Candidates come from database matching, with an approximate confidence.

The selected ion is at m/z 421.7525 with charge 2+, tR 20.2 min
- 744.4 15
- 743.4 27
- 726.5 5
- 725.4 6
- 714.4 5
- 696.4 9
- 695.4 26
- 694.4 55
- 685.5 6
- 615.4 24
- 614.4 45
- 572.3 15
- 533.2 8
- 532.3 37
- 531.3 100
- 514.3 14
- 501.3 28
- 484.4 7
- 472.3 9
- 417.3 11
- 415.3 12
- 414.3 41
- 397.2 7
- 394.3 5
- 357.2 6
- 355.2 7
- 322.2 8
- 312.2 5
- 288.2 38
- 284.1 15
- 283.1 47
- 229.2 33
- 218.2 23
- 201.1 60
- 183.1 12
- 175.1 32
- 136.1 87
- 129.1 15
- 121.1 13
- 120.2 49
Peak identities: 129.1 y1-H2O, 201.1 a2, 218.2 y2, 229.2 b2, 397.2 y4-NH3, 414.3 y4, 415.3 y4 13C, 484.4 y5-NH3, 501.3 y5, 614.4 y6, 615.4 y6 13C, 725.4 y7-H2O, 743.4 y7, 744.4 y7 13C
Likeliest peptide: VELSPVAK
Certainty: 99%
Modifications: none
Mass error: -0.6 ppm
Matched intensity: 36%
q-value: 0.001
Observed mass: 841.490 Da

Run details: The sample analysed here came from Mus musculus. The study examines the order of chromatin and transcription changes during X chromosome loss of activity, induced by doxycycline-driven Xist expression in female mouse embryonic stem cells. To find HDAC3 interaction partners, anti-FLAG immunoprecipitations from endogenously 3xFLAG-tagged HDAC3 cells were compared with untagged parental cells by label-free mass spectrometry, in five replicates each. Conditions of this sample: strain: TX1072 female embryonic stem cell line or derived clone; material: embryonic stem cell nuclear extract; extract: anti-FLAG immunoprecipitation, on-bead digest. The digesting enzyme was trypsin. MS instrument: Orbitrap Fusion | fragmentation: HCD. Fragment masses are of low resolution, good to about 0.5 m/z.